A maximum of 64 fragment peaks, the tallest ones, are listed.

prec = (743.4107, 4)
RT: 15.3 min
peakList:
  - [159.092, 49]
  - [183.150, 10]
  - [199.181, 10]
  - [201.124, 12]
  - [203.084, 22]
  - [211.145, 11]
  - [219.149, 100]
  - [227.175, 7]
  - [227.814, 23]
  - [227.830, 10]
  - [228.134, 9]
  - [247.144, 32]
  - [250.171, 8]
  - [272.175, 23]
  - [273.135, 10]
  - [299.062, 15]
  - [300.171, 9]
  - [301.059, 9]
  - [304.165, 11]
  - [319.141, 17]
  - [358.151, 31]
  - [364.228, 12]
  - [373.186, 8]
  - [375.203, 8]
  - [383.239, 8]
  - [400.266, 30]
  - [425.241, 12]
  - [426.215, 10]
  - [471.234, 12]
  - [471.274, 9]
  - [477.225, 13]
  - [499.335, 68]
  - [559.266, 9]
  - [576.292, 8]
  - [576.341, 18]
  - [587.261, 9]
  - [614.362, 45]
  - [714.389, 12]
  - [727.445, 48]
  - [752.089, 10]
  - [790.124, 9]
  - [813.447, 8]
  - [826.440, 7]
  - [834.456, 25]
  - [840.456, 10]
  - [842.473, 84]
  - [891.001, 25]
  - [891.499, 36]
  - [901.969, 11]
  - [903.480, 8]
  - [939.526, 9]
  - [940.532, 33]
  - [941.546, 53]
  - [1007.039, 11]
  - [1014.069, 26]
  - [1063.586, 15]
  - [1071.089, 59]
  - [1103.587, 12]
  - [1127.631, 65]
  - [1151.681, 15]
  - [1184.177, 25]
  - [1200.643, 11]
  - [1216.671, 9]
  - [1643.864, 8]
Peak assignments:
imm(W): 159.09
internal-PL-CO: 183.15
internal-IL-CO: 199.18
internal-PL: 211.15
a2: 219.15
internal-IL: 227.18
internal-LN: 228.13
b2: 247.14
y4(2+): 250.17
internal-WI-CO: 272.18
internal-WI: 300.17
b3: 304.17
internal-FGN: 319.14
internal-GNW: 358.15
y6(2+): 364.23
internal-LNF: 375.20
y3-NH3: 383.24
y3: 400.27
internal-PLVD: 425.24
internal-GNWI: 471.23
y8(2+): 471.27
y4: 499.34
y10(2+): 576.34
b5-NH3: 587.26
y5: 614.36
y19(3+): 714.39
y6: 727.45
y20(3+): 752.09
y15(2+): 834.46
y7: 842.47
y16(2+): 891.00
y16(2+) isotope: 891.50
b16-NH3(2+): 901.97
y17(2+): 940.53
y8: 941.55
b18-NH3(2+): 1007.04
y18(2+): 1014.07
y19(2+): 1071.09
y20(2+): 1127.63
y10: 1151.68
y21(2+): 1184.18
Hits: {"VFGNWILNFVLGRDTSPLVDLDVPRK": "secure"}
Calculated monoisotopic mass: 2969.6127 Da
Matched intensity: 81%
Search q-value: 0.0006
Measured neutral mass: 2969.614 Da

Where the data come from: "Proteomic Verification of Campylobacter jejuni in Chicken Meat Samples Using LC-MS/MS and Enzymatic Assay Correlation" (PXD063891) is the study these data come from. Colonies lysed in urea or SDS loading buffer with heat, short SDS-PAGE stacking into one band, in-gel trypsin digestion, desalting; nanoLC C18 20-min gradient, Orbitrap Exploris 240 positive mode DDA. Enzymatic digestion was performed using trypsin. Source instrument: Orbitrap Exploris 240.